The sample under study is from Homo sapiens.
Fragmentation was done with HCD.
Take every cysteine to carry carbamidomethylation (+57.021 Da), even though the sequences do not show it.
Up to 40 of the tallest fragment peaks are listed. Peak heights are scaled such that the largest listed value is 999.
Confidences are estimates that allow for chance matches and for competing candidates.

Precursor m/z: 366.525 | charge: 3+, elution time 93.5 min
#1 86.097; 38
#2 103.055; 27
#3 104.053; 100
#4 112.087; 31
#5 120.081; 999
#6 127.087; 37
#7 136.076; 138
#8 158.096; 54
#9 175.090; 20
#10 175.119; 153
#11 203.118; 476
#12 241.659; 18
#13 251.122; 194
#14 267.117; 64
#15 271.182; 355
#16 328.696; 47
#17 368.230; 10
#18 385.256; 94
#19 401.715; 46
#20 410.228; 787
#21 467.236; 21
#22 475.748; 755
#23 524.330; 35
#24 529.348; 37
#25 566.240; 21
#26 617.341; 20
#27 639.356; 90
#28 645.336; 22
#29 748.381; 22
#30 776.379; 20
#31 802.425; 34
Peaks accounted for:
| m/z | ion |
|---|---|
| 175.12 | y1 +R |
| 385.26 | y3 +PL |
| 271.18 | y4^2 +R |
| 328.70 | y5^2 +D |
| 410.23 | y6^2 +Y |
| 475.75 | y7^2 +M |
| 368.23 | y3-17 |
| 524.33 | y4-17 |
| 639.36 | y5-17 |
| 802.43 | y6-17 |
| 401.72 | y6-17^2 |
| 467.24 | y7-17^2 |
| 251.12 | a2 |
| 566.24 | internal MYDR |
| 86.10 | imm L/I |
| 104.05 | imm M |
| 112.09 | imm R-17 |
| 120.08 | imm F |
| 136.08 | imm Y |
Candidate peptides:
#1 FMYDRPLR, probability 99%
Modifications: none | Chemical formula: C50H76N14O12S | Protein match: Collagen alpha-3(VI) chain (COL6A3, P12111) | Organism: Homo sapiens | Observed mass: 1096.553 Da